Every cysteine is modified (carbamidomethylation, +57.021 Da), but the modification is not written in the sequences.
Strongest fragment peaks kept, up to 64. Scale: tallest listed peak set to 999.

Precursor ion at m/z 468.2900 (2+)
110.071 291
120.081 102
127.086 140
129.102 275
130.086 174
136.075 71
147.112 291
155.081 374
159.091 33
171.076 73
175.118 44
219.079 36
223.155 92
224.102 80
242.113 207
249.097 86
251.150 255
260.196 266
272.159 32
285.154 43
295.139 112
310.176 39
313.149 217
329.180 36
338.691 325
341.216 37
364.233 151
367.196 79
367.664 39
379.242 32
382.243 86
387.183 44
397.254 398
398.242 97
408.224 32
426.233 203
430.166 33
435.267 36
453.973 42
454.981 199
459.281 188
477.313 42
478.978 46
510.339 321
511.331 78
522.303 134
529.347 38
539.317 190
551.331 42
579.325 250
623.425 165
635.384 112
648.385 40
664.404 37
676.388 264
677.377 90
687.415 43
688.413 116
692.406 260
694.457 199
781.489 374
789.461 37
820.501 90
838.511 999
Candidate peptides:
1. PGSAIIHIK	very likely
PTMs: none
Molecular formula: C43H74N12O11
Error: +5.8 ppm
Backbone bonds with an ion: 8 of 8
From protein: Mediator of DNA damage checkpoint protein 1 (MDC1, Q14676)
Protein's organism: Homo sapiens
Measured neutral mass: 934.565 Da
Matched peaks: 147.112 = y1; 260.196 = y2; 397.254 = y3; 510.339 = y4; 623.425 = y5; 694.457 = y6; 781.489 = y7; 838.511 = y8; 155.081 = b2; 242.113 = b3; 313.149 = b4; 426.233 = b5; 539.317 = b6; 338.691 = b7(2+); 789.461 = b8; 129.102 = y1-18; 130.086 = y1-17; 379.242 = y3-18; 382.243 = y7-18(2+); 820.501 = y8-18; 224.102 = b3-18; 295.139 = b4-18; 408.224 = b5-18; 127.086 = a2; 285.154 = a4; 459.281 = prec-18(2+); 223.155 = internal IH-28; 251.150 = internal IH; 272.159 = internal SAI; 329.180 = internal GSAI; 364.233 = internal IIH; 435.267 = internal AIIH; 477.313 = internal IIHI; 110.071 = imm. H

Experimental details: Material from Homo sapiens was analysed. The fragmentation method was HCD.